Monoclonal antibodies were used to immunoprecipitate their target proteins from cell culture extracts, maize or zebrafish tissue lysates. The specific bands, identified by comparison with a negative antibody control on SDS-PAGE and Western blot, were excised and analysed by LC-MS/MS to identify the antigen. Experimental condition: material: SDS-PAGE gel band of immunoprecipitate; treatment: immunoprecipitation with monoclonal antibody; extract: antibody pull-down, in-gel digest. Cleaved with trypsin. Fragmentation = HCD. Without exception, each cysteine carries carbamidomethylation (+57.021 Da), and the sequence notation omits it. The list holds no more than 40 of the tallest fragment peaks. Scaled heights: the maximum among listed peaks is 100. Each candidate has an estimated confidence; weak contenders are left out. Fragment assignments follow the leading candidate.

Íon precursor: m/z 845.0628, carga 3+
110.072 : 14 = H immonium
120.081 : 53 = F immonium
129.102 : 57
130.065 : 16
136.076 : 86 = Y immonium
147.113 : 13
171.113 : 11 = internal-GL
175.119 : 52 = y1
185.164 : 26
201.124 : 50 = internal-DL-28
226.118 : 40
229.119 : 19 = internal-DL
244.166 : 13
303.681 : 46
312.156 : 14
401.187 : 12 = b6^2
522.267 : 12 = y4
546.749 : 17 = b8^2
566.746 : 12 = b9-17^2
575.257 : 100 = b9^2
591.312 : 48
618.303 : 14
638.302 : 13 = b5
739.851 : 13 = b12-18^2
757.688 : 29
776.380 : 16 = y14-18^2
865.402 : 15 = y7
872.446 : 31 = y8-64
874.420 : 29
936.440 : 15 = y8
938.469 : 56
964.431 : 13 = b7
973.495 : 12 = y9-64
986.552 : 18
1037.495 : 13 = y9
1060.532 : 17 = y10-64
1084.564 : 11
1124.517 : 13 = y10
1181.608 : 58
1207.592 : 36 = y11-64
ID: RQDHTYYQGLFSTADLDSM[Oxidation]LR (prob. 0.99)
Elemental formula: C109H165N31O37S; Matched intensity: 57%; Bond coverage: 11 of 20; Source protein: Ribosomal oxygenase 1 (RIOX1, Q9H6W3); Protein positions: 232-252; Protein's organism: Homo sapiens; Residues the ladder does not order: R1-T5, L10-F11, D15-D17, S18-L20